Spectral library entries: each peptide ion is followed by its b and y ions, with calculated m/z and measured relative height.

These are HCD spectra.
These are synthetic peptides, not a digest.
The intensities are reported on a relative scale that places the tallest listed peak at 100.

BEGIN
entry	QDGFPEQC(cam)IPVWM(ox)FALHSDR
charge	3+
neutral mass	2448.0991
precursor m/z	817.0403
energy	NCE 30
#;m/z;Int.;label
1;1374.662;100;y11+
2;687.835;63;y11++
3;301.114;50;b3+
4;1001.469;46;y16++
5;175.119;39;y1+
6;845.426;36;y7+
7;244.093;36;b2+
8;377.178;32;y3+
9;514.237;31;y4+
10;627.321;30;y5+
11;589.774;26;y9++
12;698.358;26;y6+
13;992.462;14;y8+
14;1178.541;14;y9+
15;824.392;13;y13++
16;448.183;13;b4+
17;744.377;9;y12++
END

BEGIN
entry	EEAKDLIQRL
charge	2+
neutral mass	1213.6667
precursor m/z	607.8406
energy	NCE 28
#;m/z;Int.;label
1;757.457;100;y6+
2;478.798;70;y8++
3;642.430;39;y5+
4;542.293;39;b9++
5;529.346;33;y4+
6;956.589;31;y8+
7;885.552;26;y7+
8;443.279;24;y7++
9;416.262;22;y3+
10;259.092;17;b2+
11;543.319;13;y9++
12;573.251;11;b5+
13;288.203;10;y2+
14;330.130;8;b3+
15;686.336;6;b6+
16;799.420;4;b7+
17;927.478;2;b8+
18;458.225;2;b4+
END

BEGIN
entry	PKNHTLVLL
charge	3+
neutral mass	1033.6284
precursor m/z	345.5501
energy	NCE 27
#;m/z;Int.;label
1;346.198;100;b6++
2;395.732;92;b7++
3;132.102;83;y1+
4;790.457;28;b7+
5;691.389;24;b6+
6;452.274;17;b8++
7;289.656;10;b5++
8;245.186;8;y2+
9;578.305;7;b5+
10;477.257;5;b4+
11;226.155;3;b2+
12;340.198;2;b3+
END

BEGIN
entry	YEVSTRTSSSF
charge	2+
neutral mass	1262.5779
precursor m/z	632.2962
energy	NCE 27
#;m/z;Int.;label
1;971.479;100;y9+
2;293.113;94;b2+
3;872.411;72;y8+
4;166.086;16;y1+
5;253.118;14;y2+
6;785.379;13;y7+
7;1100.522;13;y10+
8;1011.474;11;b9+
9;1098.506;10;b10+
10;392.182;9;b3+
11;924.442;6;b8+
12;684.331;6;y6+
13;736.362;4;b6+
14;486.243;4;y9++
15;837.410;3;b7+
16;340.150;2;y3+
17;479.214;2;b4+
18;549.757;2;b10++
19;506.241;1;b9++
20;427.182;1;y4+
21;462.725;1;b8++
22;550.765;1;y10++
END

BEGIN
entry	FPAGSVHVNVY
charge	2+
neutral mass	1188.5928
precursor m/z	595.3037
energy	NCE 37
#;m/z;Int.;label
1;182.081;100;y1+
2;245.128;54;b2+
3;696.346;39;b7+
4;945.479;38;y9+
5;348.677;38;b7++
6;455.233;29;b9++
7;281.150;26;y2+
8;631.320;24;y5+
9;874.442;14;y8+
10;316.164;12;y5++
11;316.166;12;b3+
12;909.458;12;b9+
13;398.211;11;b8++
14;521.769;10;y10++
15;373.187;9;b4+
END

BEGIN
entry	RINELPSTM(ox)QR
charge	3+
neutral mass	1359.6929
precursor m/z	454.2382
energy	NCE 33
#;m/z;Int.;label
1;513.278;100;b4+
2;735.345;28;y6+
3;626.362;19;b5+
4;384.235;18;b3+
5;638.293;16;y5+
6;368.176;11;y6++
7;175.119;7;y1+
8;551.261;6;y4+
9;270.192;3;b2+
10;303.178;3;y2+
11;450.213;2;y3+
12;257.143;1;b4++
13;276.134;1;y4++
END

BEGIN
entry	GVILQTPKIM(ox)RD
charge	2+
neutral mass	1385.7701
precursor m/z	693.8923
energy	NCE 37
#;m/z;Int.;label
1;270.181;100;b3+
2;775.413;50;y6+
3;290.146;30;y2+
4;876.461;21;y7+
5;157.097;21;b2+
6;1004.519;19;y8+
7;383.265;12;b4+
8;1117.603;11;y9+
9;437.181;9;y3+
10;438.734;6;y7++
11;388.210;5;y6++
12;612.372;4;b6+
13;550.265;4;y4+
14;559.305;4;y9++
15;511.324;3;b5+
END

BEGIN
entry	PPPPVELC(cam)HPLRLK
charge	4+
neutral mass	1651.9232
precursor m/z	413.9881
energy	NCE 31
#;m/z;Int.;label
1;626.435;100;y5+
2;389.218;48;b4+
3;389.222;48;y9+++
4;583.329;44;y9++
5;195.113;35;b2+
6;292.166;33;b3+
7;488.287;28;b5+
8;518.808;25;y8++
9;462.266;24;y7++
10;382.250;21;y6++
11;763.494;20;y6+
12;519.297;17;y13+++
13;147.113;13;y1+
14;617.329;9;b6+
15;923.524;7;y7+
16;313.721;7;y5++
17;632.863;6;y10++
18;260.197;6;y2+
19;416.298;5;y3+
20;529.382;4;y4+
21;681.390;4;y11++
22;486.947;3;y12+++
23;454.596;2;y11+++
24;730.413;2;b7+
25;1036.608;1;y8+
END

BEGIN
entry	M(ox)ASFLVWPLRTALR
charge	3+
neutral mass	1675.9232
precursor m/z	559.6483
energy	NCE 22
#;m/z;Int.;label
1;729.933;100;y12++
2;686.417;52;y11++
3;556.340;48;y9++
4;219.080;45;b2+
5;612.882;37;y10++
6;506.806;37;y8++
7;765.451;17;y13++
8;413.767;13;y7++
9;306.112;10;b3+
10;566.264;5;b5+
11;665.333;3;b6+
12;453.180;3;b4+
13;175.119;1;y1+
14;851.412;1;b7+
15;695.371;1;b12++
16;308.698;1;y5++
END

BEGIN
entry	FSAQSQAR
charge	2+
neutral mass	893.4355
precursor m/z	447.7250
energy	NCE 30
#;m/z;Int.;label
1;660.342;100;y6+
2;747.374;77;y7+
3;461.247;56;y4+
4;589.305;40;y5+
5;235.108;34;b2+
6;175.119;12;y1+
7;374.215;7;y3+
8;246.156;6;y2+
9;295.156;5;y5++
10;330.675;5;y6++
END

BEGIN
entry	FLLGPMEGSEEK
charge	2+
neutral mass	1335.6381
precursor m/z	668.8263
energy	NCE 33
#;m/z;Int.;label
1;963.409;100;y9+
2;261.160;88;b2+
3;1076.493;68;y10+
4;906.387;51;y8+
5;453.697;48;y8++
6;549.251;26;y5+
7;678.294;22;y6+
8;809.335;13;y7+
9;482.208;12;y9++
10;492.230;6;y4+
11;147.113;6;y1+
12;276.155;6;y2+
13;538.750;5;y10++
14;374.244;4;b3+
15;1189.577;4;y11+
16;431.265;4;b4+
17;405.198;2;y3+
18;595.292;1;y11++
END

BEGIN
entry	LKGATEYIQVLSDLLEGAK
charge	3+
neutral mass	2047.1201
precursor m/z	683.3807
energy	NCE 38
#;m/z;Int.;label
1;832.441;100;y8+
2;763.398;67;b7+
3;945.525;59;y9+
4;147.113;39;y1+
5;275.171;38;y3+
6;630.382;34;y6+
7;876.483;32;b8+
8;404.214;31;y4+
9;517.298;28;y5+
10;1004.541;26;b9+
11;1044.594;23;y10+
12;600.335;23;b6+
13;745.409;20;y7+
14;242.186;14;b2+
END